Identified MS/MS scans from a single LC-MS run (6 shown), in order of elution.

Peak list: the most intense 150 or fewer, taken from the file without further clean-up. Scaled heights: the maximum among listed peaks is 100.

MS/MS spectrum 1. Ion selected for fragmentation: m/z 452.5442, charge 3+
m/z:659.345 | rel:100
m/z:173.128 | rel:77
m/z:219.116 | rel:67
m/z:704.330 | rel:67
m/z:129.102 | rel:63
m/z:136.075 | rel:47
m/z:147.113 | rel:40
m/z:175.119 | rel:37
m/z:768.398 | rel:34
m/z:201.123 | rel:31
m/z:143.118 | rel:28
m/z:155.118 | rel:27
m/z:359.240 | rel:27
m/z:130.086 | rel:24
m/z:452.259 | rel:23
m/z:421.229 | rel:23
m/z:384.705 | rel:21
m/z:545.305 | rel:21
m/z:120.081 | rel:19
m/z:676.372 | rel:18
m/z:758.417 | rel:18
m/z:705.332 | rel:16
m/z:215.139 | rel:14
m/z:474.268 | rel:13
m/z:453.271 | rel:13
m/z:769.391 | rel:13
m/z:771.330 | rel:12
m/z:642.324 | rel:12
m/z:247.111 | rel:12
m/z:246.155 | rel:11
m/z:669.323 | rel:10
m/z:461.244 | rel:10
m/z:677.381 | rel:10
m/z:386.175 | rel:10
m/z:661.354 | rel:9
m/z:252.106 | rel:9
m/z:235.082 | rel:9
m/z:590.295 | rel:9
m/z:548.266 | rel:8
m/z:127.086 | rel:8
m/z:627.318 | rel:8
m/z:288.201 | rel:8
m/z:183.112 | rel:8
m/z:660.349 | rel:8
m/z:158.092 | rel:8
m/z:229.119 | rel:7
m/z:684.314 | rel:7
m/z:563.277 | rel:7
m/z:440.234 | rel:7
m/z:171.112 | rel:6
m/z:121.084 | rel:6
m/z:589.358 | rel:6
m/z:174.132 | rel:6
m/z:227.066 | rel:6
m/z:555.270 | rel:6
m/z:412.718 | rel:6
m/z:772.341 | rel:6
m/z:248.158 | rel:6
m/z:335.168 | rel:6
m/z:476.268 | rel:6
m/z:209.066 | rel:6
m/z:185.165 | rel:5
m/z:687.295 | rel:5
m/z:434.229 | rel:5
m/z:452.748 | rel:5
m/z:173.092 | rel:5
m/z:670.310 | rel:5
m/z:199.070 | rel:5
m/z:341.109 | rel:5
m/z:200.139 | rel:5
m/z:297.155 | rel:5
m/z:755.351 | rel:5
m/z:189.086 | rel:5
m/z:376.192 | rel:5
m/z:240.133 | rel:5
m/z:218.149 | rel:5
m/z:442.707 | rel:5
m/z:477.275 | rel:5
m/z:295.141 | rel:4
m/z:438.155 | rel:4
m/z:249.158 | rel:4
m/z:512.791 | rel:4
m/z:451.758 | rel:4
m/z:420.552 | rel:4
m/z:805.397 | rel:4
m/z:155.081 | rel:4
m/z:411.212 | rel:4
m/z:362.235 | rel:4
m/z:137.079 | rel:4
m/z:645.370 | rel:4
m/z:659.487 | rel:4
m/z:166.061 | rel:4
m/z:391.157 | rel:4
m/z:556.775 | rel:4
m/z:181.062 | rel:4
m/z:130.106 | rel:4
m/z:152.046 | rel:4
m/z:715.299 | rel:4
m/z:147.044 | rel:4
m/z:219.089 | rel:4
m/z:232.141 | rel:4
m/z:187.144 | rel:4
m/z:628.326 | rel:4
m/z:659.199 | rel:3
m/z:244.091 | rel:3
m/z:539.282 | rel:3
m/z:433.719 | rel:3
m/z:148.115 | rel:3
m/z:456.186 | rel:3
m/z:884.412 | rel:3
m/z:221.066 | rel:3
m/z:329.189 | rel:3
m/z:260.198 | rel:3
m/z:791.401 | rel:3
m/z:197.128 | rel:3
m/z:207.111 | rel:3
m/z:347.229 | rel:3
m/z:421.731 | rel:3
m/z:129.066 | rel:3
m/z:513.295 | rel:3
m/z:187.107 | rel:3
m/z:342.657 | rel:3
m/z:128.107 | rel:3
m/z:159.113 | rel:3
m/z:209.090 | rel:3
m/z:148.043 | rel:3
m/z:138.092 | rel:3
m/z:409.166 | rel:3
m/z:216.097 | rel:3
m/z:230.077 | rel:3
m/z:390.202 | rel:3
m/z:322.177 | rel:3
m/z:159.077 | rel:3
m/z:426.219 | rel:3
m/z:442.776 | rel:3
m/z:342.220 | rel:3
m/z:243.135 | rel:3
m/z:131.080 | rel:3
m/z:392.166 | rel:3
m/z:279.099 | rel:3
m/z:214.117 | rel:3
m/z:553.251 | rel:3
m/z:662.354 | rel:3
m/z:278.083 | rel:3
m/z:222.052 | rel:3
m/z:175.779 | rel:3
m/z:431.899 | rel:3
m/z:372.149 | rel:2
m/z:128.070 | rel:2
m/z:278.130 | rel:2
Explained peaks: 158.092 y1-NH3, 175.119 y1, 227.066 b2-H2O, 278.130 y4++, 341.109 b3-H2O, 342.657 y5++, 386.175 y6++, 440.234 y3, 442.707 y7++, 555.270 y4, 684.314 y5, 771.330 y6, 772.341 y6 iso1, 884.412 y7
Proposed sequence: EDNIISEDHQR - very likely, 90%
Error: -0.4 ppm
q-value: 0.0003

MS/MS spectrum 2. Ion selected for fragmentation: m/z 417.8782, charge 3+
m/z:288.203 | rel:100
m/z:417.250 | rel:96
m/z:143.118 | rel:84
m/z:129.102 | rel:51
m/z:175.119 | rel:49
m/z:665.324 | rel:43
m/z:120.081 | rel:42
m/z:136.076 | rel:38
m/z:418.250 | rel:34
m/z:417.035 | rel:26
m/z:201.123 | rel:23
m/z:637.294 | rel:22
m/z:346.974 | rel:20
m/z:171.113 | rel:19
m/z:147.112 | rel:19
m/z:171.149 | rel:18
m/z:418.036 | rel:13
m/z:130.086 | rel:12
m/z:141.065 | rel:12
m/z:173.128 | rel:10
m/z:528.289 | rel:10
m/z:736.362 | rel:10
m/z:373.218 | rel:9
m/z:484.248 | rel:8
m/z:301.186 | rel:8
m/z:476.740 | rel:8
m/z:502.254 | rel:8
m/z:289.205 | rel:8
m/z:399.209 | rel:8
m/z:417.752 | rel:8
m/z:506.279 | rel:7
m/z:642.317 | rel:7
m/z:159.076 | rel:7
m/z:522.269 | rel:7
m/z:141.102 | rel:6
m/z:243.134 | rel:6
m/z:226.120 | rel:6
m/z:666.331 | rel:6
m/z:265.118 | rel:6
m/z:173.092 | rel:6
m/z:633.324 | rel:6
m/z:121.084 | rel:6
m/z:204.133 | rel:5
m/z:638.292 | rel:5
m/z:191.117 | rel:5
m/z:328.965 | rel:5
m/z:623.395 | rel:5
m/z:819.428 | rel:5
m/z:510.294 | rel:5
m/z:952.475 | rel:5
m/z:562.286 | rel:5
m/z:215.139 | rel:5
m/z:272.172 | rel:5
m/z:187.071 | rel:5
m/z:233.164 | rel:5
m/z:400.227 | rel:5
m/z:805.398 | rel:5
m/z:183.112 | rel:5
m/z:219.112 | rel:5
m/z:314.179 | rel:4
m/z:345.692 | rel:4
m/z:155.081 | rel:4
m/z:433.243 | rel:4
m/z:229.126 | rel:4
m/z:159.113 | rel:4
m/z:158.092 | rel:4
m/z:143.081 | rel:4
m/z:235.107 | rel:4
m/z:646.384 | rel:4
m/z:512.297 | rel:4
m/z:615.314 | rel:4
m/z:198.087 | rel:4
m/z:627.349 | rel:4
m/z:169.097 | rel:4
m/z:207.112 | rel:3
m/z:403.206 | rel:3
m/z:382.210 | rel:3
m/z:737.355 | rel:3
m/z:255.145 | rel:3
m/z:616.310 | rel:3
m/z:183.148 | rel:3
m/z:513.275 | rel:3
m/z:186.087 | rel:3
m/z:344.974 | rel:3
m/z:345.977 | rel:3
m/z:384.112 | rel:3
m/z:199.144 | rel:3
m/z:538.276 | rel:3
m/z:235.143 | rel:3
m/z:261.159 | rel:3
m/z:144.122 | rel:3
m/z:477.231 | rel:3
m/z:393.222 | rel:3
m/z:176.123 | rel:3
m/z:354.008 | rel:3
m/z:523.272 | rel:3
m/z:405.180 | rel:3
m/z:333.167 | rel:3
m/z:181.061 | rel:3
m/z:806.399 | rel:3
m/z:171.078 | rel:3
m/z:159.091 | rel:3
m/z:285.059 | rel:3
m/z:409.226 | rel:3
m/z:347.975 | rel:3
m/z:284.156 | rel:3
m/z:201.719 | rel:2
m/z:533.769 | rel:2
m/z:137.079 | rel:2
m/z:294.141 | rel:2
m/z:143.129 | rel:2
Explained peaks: 120.081 imm(F), 121.084 imm(F) iso1, 129.102 y1-H2O, 130.086 y1-NH3, 147.112 y1, 159.076 a2, 187.071 b2, 345.692 y6++, 403.206 y7++, 433.243 y4, 476.740 y8++, 562.286 y5, 805.398 y7, 806.399 y7 iso1, 952.475 y8
Proposed sequence: ADIFDKETGQK - very likely, 90%
Error: -1.2 ppm
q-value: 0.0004

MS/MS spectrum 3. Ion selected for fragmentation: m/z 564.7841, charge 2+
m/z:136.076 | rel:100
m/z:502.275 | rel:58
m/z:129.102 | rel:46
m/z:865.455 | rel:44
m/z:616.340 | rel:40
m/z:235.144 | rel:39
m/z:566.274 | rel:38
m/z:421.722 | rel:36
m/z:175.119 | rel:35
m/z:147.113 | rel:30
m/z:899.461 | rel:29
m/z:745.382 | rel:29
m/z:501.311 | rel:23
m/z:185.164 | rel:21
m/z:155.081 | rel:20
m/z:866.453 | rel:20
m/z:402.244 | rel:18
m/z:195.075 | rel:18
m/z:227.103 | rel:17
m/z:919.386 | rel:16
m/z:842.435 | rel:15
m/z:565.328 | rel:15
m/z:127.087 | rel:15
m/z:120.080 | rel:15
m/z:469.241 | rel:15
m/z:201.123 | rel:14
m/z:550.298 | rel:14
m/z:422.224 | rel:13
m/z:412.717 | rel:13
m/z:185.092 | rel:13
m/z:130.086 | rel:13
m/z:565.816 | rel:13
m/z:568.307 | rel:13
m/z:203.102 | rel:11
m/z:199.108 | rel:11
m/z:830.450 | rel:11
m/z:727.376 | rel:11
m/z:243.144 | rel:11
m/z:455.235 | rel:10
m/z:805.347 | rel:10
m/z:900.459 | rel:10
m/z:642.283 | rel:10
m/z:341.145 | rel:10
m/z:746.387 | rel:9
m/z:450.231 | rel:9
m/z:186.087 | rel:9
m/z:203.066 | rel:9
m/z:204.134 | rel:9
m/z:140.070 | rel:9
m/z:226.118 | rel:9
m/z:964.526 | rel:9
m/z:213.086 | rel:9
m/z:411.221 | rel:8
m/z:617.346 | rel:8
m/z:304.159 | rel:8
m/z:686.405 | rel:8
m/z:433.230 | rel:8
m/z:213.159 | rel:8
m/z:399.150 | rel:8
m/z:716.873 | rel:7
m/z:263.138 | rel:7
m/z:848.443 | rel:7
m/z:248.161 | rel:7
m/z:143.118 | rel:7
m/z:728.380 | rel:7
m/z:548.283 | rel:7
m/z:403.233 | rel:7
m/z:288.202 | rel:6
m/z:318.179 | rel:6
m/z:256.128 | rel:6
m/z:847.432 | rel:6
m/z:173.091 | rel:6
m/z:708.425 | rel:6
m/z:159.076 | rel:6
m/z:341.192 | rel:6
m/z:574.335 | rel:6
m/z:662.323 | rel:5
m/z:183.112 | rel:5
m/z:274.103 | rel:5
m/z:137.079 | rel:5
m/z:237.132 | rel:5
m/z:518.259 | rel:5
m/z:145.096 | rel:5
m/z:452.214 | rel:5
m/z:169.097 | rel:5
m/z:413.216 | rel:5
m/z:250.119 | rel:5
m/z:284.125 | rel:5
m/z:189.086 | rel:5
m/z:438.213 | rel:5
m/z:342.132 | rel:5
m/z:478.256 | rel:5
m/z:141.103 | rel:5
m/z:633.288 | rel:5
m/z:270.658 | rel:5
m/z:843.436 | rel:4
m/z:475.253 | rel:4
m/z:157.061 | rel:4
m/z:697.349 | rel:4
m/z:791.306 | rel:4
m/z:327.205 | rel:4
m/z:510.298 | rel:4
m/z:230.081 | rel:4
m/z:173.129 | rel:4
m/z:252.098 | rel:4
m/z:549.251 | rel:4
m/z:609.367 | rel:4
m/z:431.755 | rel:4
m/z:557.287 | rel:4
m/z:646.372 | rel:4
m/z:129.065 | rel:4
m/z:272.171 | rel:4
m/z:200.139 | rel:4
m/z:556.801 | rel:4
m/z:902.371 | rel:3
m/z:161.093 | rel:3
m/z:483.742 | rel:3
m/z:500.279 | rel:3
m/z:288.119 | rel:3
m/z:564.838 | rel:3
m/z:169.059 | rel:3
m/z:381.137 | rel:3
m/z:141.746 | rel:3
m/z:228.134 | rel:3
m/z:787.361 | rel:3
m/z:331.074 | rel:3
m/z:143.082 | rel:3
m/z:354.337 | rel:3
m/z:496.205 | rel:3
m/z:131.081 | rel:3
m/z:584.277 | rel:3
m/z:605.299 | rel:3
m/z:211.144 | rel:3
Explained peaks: 129.102 y1-H2O, 130.086 y1-NH3, 136.076 imm(Y), 137.079 imm(Y) iso1, 147.113 y1, 203.066 b2, 248.161 y2, 274.103 b3, 411.221 y3, 455.235 y8-NH3++, 510.298 y4, 609.367 y5, 708.425 y6
Proposed sequence: SDAM(ox)VVVYTK - near certain, 99%
Error: +0.3 ppm
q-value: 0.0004

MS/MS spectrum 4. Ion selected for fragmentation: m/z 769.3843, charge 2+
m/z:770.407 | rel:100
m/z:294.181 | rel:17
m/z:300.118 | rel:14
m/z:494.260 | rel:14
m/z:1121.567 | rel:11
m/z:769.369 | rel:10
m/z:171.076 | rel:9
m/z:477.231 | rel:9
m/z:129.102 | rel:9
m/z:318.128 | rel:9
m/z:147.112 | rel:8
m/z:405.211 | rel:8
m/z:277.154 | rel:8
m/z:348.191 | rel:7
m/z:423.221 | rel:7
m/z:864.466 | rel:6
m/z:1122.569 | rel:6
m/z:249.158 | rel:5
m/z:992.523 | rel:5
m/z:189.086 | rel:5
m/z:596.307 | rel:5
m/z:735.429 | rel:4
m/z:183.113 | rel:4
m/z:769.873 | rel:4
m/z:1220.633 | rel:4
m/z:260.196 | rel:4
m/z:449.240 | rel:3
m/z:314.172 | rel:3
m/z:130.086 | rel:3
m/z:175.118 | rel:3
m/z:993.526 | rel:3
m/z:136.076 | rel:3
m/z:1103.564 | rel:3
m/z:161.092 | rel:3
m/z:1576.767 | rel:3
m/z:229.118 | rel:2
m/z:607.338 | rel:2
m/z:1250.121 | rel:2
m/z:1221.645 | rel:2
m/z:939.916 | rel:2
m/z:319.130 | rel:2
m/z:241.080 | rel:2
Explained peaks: 129.102 y1-H2O, 130.086 y1-NH3, 147.112 y1, 161.092 a2, 171.076 b2-H2O, 189.086 b2, 229.118 internal-EV, 260.196 y2, 300.118 b3-H2O, 318.128 b3, 319.130 b3 iso1, 735.429 y7, 864.466 y8, 992.523 y9, 993.526 y9 iso1, 1103.564 y10-H2O, 1121.567 y10, 1122.569 y10 iso1, 1220.633 y11, 1221.645 y11 iso1
Proposed sequence: STEVEQESTTSVLK - near certain, 99%
Error: +1.4 ppm
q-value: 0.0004

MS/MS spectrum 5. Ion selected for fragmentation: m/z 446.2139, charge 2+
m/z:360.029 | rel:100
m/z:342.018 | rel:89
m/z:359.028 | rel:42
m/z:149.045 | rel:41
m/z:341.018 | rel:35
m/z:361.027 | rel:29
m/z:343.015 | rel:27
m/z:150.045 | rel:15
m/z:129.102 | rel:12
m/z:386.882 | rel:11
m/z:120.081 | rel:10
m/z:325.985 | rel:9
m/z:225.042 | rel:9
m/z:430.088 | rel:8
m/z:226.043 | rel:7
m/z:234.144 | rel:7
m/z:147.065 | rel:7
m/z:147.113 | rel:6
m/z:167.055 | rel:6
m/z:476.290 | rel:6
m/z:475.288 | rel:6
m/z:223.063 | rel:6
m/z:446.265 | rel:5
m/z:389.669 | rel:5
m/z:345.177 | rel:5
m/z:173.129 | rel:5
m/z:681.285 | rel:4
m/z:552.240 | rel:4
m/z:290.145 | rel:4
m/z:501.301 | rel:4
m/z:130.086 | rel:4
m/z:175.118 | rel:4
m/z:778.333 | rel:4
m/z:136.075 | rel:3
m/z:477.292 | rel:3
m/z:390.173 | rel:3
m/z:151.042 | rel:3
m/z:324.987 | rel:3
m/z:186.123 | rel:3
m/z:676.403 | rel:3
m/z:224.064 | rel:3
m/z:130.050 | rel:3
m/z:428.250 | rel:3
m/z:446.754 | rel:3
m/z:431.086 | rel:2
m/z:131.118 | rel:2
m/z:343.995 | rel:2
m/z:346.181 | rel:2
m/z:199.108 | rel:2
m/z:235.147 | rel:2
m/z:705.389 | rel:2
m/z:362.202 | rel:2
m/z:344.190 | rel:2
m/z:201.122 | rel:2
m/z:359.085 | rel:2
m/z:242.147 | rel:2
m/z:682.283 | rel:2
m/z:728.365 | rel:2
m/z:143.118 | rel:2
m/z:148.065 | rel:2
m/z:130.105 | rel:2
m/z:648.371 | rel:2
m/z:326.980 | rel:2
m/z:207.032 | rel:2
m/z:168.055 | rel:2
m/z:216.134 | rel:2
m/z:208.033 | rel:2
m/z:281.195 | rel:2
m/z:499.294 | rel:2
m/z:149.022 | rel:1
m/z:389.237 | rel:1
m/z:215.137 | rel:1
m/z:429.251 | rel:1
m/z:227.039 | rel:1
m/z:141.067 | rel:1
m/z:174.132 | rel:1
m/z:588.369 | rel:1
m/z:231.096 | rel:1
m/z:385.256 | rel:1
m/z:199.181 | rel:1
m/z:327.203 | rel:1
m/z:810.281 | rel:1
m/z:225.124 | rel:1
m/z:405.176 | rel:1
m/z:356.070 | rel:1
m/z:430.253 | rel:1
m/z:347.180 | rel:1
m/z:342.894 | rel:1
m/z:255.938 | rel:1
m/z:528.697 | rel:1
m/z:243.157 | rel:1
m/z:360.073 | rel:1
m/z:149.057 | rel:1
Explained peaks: 120.081 imm(F), 175.118 y1, 290.145 y2, 389.669 y6++, 390.173 y6++ iso1, 405.176 y3, 552.240 y4, 681.285 y5, 682.283 y5 iso1, 778.333 y6
Proposed sequence: LPEFDDR - very likely, 90%
Error: -0.2 ppm
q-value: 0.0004

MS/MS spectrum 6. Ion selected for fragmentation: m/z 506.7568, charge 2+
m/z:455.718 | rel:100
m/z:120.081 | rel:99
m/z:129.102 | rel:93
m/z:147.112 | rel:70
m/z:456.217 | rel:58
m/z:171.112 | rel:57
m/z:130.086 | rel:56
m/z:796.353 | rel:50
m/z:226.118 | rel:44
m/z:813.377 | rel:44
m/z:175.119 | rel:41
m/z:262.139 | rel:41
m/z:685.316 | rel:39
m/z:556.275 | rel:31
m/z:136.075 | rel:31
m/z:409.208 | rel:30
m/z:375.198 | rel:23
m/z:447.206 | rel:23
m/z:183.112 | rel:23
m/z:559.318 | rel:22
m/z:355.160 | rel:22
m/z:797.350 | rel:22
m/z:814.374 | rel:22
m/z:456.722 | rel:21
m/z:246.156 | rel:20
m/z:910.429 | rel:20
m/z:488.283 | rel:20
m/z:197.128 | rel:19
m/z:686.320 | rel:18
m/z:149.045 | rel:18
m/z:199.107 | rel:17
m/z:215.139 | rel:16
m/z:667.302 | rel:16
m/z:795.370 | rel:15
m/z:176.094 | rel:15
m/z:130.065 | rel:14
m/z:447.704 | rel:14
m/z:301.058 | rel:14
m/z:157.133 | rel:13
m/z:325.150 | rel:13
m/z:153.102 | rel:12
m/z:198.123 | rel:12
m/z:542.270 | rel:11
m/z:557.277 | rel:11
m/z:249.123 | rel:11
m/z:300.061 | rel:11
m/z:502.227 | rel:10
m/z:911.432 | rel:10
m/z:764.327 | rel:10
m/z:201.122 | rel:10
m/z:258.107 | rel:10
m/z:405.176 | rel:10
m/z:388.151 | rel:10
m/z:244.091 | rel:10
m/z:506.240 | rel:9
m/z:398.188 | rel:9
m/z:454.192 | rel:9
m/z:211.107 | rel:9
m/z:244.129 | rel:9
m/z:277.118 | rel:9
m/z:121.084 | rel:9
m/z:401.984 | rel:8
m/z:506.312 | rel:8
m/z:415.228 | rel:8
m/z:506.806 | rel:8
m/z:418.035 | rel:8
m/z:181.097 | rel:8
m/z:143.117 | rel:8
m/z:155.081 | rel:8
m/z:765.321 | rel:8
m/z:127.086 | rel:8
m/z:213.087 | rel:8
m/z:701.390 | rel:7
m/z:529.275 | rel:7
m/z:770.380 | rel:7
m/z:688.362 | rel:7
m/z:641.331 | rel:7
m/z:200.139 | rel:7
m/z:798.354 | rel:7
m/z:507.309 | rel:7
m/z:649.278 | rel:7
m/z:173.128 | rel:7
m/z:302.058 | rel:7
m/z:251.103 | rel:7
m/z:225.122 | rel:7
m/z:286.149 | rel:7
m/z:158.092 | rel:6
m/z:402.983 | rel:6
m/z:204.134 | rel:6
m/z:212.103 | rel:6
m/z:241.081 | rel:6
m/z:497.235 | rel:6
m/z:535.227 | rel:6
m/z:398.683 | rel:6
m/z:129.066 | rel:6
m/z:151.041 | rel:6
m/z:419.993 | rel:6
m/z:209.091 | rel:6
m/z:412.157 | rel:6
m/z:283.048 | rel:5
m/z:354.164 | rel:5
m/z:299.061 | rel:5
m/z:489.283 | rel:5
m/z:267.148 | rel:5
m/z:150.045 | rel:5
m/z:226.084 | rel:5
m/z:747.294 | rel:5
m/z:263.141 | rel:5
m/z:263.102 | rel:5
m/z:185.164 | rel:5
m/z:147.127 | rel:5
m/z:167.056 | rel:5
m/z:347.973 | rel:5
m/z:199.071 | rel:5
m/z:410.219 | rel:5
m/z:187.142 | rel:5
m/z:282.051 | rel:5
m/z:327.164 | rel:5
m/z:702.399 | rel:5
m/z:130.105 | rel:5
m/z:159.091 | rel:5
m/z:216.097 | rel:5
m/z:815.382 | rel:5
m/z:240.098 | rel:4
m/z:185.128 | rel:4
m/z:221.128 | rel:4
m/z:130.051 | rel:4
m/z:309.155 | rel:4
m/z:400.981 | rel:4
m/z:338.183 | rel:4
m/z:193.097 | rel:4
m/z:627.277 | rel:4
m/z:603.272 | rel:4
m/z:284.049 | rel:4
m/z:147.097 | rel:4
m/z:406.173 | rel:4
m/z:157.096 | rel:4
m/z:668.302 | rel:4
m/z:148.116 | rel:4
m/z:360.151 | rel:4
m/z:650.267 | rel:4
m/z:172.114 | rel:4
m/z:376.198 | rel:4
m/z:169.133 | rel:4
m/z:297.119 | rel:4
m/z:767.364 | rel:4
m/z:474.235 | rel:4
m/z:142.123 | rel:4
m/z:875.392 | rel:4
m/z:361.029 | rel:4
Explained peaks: 158.092 y1-NH3, 175.119 y1, 183.112 a2, 193.097 b2-H2O, 211.107 b2, 246.156 y2, 325.150 b3, 375.198 y3, 376.198 y3 iso1, 454.192 b4, 488.283 y4, 489.283 y4 iso1, 559.318 y5, 688.362 y6
Proposed sequence: (pyro)-QVNEAIEAR - very likely, 90%
Error: +0.5 ppm
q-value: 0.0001

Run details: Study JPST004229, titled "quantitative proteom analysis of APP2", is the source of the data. Species of origin: Arabidopsis thaliana. Digestion enzyme: trypsin. For these measurements the instrument was Orbitrap Exploris 480 and fragmentation was done by HCD.